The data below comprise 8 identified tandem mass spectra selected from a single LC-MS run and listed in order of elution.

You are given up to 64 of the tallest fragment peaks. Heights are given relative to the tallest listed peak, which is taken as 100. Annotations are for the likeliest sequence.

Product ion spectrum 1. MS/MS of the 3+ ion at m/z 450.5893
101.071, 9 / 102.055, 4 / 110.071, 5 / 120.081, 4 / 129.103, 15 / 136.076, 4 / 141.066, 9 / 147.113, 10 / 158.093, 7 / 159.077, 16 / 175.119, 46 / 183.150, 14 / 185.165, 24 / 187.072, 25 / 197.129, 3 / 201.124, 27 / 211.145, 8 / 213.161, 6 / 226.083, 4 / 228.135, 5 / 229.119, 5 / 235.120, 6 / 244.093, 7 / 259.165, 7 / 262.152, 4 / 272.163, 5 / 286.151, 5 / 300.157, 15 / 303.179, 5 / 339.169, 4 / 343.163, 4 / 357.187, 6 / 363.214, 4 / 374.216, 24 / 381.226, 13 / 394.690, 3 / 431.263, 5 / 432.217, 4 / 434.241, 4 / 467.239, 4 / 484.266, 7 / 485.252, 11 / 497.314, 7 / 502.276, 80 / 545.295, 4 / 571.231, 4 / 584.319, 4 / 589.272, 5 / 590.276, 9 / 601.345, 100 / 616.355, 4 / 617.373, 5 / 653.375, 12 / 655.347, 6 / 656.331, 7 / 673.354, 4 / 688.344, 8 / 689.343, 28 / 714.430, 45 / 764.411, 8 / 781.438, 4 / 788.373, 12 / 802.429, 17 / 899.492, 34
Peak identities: 185.165 a2, 129.103 y1-H2O, 381.226 y3, 653.375 y6, 147.113 y1, 101.071 immonium Q, 764.411 y7-NH3, 213.161 b2, 110.071 immonium H, 781.438 y7, 102.055 immonium E, 363.214 y3-H2O
What it could be:
* IVENLQSGKPHK | 90%
Modified residues: none
Bonds covered: 5 of 11
Probable second peptide in the scan: GEIVQAQR, charge 2, m/z 450.75; its peaks: 175.119 y1, 187.072 b2, 300.157 b3, 303.179 y2, 374.216 y3, 502.276 y4, 601.345 y5, 714.430 y6

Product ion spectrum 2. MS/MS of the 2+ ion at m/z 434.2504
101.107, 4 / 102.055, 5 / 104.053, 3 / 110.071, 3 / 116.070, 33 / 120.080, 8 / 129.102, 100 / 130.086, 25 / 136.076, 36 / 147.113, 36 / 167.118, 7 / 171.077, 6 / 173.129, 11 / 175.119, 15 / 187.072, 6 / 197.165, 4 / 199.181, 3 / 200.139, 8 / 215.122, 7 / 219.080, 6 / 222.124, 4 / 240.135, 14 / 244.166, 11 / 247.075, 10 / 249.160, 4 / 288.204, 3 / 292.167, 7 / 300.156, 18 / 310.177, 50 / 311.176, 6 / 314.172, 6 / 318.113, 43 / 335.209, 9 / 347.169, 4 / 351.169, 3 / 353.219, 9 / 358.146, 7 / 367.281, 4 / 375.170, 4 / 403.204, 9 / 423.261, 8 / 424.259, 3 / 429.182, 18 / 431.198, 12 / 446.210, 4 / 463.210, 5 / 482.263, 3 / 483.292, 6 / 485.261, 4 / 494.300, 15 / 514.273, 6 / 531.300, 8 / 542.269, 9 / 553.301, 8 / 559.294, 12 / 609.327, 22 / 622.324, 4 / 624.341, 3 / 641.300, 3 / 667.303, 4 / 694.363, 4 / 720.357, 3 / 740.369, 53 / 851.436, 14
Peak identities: 116.070 y1, 240.135 b2, 244.166 y2, 335.209 b3-H2O, 353.219 b3, 553.301 b5, 102.055 immonium E, 222.124 b2-H2O, 101.107 immonium K, 624.341 b6, 482.263 b4
What it could be:
* (pyro)-QKLEAAKP | 90%
Modified residues: cyclisation to pyroglutamate on the N-terminus
Bonds covered: 6 of 7
Probable second peptide in the scan: KMDALYK, charge 2, m/z 434.73; its peaks: 147.113 y1, 310.177 y2, 375.170 b3, 423.261 y3, 446.210 b4, 494.300 y4, 559.294 b5, 609.327 y5, 740.369 y6

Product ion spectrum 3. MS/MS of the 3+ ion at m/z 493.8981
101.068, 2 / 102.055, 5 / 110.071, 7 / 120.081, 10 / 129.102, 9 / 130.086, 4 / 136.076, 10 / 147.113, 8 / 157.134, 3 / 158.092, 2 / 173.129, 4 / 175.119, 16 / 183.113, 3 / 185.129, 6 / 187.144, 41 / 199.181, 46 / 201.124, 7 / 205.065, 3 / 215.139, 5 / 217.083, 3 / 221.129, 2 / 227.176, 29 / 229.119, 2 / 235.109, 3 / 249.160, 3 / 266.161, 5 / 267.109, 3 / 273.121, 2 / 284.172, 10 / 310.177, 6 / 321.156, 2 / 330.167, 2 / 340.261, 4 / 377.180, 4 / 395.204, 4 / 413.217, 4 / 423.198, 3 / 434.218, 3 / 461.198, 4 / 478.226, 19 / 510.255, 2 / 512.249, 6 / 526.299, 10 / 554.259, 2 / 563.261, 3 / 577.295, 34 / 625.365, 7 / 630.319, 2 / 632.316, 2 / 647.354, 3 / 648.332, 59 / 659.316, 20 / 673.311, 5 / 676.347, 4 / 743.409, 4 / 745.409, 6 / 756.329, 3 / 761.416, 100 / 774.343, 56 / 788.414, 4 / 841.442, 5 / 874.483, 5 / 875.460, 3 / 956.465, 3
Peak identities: 526.299 y4, 120.081 immonium F, 284.172 y2, 129.102 y1-H2O, 147.113 y1, 625.365 y5, 110.071 immonium H, 266.161 y2-H2O, 841.442 y7, 102.055 immonium E, 130.086 y1-NH3, 395.204 y3-H2O, 413.217 y3, 956.465 y8, 205.065 b2
What it could be:
* M(ox)GATFDSEVLEHK | 90%
Modified residues: oxidation on M1
Bonds covered: 8 of 12
Probable second peptide in the scan: LIIAVTSDR, charge 2, m/z 494.30; its peaks: 175.119 y1, 227.176 b2, 340.261 b3, 377.180 y3, 478.226 y4, 577.295 y5, 648.332 y6, 761.416 y7

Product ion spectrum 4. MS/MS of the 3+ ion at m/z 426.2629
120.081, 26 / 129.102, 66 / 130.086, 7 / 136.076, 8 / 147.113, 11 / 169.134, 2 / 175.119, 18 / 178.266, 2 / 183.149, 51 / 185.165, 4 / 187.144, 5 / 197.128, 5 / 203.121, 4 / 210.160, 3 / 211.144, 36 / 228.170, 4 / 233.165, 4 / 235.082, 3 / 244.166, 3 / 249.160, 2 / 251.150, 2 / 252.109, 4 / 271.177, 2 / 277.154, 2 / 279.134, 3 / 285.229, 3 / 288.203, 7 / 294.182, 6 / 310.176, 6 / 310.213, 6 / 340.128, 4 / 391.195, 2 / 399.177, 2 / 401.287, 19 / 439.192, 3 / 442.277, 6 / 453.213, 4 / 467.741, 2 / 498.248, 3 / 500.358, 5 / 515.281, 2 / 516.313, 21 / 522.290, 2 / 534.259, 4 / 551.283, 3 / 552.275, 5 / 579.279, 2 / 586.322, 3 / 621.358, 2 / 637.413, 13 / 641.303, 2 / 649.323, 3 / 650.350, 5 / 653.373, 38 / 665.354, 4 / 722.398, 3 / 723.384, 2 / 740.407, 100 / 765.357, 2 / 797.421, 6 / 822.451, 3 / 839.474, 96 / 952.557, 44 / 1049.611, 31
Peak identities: 740.407 y6, 839.474 y7, 952.557 y8, 653.373 y5, 211.144 b2-NH3, 1049.611 y9, 516.313 y4, 401.287 y3, 175.119 y1, 288.203 y2, 310.213 VPL internal, 197.128 VP internal, 340.128 SHD internal, 453.213 SHDL internal, 228.170 b2, 722.398 y6-H2O, 210.160 b2-H2O, 822.451 y7-NH3, 439.192 VSHD internal, 723.384 y6-NH3, 271.177 y2-NH3, 169.134 VP-CO internal
What it could be:
* KVPLVSHDLIR | 99%
Modified residues: none
Bonds covered: 9 of 10

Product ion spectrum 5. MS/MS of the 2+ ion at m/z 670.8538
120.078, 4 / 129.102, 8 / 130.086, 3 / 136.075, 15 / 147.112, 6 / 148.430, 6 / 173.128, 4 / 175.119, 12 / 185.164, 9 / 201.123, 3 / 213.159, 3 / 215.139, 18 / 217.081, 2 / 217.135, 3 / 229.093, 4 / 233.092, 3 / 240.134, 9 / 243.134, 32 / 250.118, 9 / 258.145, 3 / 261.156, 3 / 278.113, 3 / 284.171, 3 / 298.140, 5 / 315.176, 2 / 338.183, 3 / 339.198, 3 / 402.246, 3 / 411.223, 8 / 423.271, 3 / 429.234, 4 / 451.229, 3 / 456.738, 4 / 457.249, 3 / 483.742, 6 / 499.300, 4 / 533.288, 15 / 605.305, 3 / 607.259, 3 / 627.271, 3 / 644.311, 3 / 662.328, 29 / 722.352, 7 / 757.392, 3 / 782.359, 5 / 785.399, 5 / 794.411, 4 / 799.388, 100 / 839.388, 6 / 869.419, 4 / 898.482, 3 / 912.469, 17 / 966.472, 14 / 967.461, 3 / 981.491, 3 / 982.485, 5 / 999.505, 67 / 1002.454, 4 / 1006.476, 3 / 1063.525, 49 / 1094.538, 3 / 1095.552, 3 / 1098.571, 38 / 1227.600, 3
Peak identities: 799.388 y6, 999.505 y8, 1098.571 y9, 243.134 b2, 662.328 y5, 215.139 a2, 912.469 y7, 533.288 y4, 175.119 y1, 411.223 b4-H2O, 982.485 y8-NH3, 782.359 y6-NH3, 456.738 y7++, 173.128 SI-CO internal, 429.234 b4, 201.123 SI internal, 981.491 y8-H2O, 338.183 SIH internal, 605.305 y10-H2O++, 402.246 y3
What it could be:
* LEVSIHEMNIR | 99%
Modified residues: none
Bonds covered: 8 of 10

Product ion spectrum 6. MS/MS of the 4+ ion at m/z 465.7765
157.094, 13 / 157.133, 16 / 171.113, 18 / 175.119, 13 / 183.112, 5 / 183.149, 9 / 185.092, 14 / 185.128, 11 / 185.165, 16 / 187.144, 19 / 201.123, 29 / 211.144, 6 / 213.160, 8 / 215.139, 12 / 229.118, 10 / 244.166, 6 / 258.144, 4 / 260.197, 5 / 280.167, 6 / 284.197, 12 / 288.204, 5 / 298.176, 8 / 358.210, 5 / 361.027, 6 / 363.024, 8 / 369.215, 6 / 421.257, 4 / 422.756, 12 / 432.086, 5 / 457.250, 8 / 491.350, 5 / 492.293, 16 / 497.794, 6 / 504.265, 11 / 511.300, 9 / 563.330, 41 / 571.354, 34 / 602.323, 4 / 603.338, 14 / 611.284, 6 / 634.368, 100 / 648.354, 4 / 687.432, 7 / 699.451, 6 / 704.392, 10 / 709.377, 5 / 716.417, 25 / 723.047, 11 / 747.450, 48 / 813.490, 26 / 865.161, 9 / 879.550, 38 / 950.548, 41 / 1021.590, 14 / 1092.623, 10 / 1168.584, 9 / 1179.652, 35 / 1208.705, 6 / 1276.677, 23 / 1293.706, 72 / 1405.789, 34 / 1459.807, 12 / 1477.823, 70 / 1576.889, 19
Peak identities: 1293.706 y12, 1477.823 y14, 950.548 y8, 1179.652 y11, 571.354 y5, 813.490 y7, 1276.677 y12-NH3, 1576.889 y15, 171.113 b2, 1021.590 y9, 175.119 y1, 1459.807 y14-H2O, 284.197 b3, 1092.623 y10, 511.300 y9++, 699.451 y6
What it could be:
* VALVALNSAAHNKPSLVR | 99%
Modified residues: none
Bonds covered: 12 of 17
Probable second peptide in the scan: SPIAAAVFR, charge 2, m/z 466.27; its peaks: 185.092 b2, 298.176 b3, 369.215 b4, 421.257 y3, 492.293 y4, 563.330 y5, 634.368 y6, 747.450 y7

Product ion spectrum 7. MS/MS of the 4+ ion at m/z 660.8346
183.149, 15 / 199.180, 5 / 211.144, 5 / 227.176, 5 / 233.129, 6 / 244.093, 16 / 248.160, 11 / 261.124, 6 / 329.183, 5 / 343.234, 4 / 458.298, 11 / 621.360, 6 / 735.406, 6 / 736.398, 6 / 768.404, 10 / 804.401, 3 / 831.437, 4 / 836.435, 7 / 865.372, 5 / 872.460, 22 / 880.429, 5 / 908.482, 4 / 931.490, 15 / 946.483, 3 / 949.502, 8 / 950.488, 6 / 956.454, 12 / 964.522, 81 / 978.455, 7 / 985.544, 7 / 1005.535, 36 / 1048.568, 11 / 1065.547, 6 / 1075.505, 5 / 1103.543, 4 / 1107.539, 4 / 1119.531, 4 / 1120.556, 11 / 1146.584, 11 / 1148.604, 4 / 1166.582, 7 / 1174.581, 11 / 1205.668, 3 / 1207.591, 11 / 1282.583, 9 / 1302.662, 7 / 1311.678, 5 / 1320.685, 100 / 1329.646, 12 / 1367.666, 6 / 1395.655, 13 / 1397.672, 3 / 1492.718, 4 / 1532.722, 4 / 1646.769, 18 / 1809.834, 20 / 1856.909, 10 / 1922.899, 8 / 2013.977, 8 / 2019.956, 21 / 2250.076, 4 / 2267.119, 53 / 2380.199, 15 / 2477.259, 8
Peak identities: 2267.119 y18, 872.460 y7, 2019.956 b16, 2380.199 y19, 1329.646 b11, 458.298 y4, 248.160 y2, 2477.259 y20, 2013.977 y16, 985.544 y8, 735.406 y6, 261.124 b2, 621.360 y5, 233.129 a2, 329.183 y8+++, 1311.678 y10, 1148.604 y9, 1492.718 b12, 343.234 y3-H2O, 2250.076 y18-NH3
What it could be:
* YPLPRPPEYSEYYLHNYPITK | 99%
Modified residues: none
Bonds covered: 12 of 20

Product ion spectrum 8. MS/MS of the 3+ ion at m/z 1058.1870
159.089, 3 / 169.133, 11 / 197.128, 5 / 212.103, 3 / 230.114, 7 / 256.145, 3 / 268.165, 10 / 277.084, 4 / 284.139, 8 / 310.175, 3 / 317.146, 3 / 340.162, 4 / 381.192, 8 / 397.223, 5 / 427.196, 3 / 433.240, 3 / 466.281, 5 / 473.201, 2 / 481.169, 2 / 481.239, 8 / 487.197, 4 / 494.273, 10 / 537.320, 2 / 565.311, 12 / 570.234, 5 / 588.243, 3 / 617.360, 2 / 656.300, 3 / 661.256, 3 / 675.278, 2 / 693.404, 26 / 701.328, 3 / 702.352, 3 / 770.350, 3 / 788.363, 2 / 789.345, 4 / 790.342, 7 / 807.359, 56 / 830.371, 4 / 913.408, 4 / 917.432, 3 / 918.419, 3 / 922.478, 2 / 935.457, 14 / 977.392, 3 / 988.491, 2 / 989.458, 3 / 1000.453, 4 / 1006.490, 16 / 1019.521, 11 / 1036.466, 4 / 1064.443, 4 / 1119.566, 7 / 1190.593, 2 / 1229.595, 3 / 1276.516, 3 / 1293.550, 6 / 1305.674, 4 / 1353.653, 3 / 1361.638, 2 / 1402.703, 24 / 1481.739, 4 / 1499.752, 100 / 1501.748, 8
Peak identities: 1499.752 y13, 807.359 y7, 693.404 PPWIAK internal, 1402.703 y12, 1006.490 y9, 935.457 y8, 565.311 PPWIA internal, 169.133 PV-CO internal, 268.165 PVA internal, 494.273 IPPW internal, 481.239 y4, 381.192 PPW internal, 284.139 PW internal, 230.114 b2, 790.342 y7-NH3, 1119.566 y10, 1293.550 b11, 197.128 PV internal, 397.223 PWI internal, 1305.674 y11, 1481.739 y13-H2O, 789.345 y7-H2O, 1000.453 b9-NH3, 340.162 PNQ internal, 487.197 PNQM(ox) internal, 277.084 EM(ox) internal, 159.089 immonium W, 256.145 PW-CO internal, 427.196 QSPN internal, 918.419 y8-NH3, 701.328 PNQM(ox)TI internal, 310.175 y2, 917.432 y8-H2O, 656.300 b6, 989.458 y9-NH3, 1276.516 b11-NH3, 212.103 b2-H2O, 661.256 PNDGNY internal, 317.146 b3, 588.243 PNQM(ox)T internal, 988.491 y9-H2O, 473.201 EM(ox)PV internal
What it could be:
* TQSPNQM(ox)TIEM(ox)PVAIPPWIAKPNDGNYK | 90%
Modified residues: oxidation on M7 and oxidation on M11
Bonds covered: 13 of 27

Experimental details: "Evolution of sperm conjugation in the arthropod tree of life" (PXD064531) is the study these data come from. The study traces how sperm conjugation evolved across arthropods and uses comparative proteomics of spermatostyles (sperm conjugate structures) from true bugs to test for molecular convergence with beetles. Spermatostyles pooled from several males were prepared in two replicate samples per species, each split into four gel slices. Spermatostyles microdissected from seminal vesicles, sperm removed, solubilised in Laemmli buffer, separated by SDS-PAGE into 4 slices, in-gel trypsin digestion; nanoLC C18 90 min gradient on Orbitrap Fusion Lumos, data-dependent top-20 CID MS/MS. The sample: organism: Cuerna striata; material: spermatostyles (pooled from several males); extract: SDS-PAGE gel slice, in-gel tryptic digest; fraction: gel slice 2. Digestion of the proteins employed trypsin. MS instrument: Orbitrap Fusion Lumos.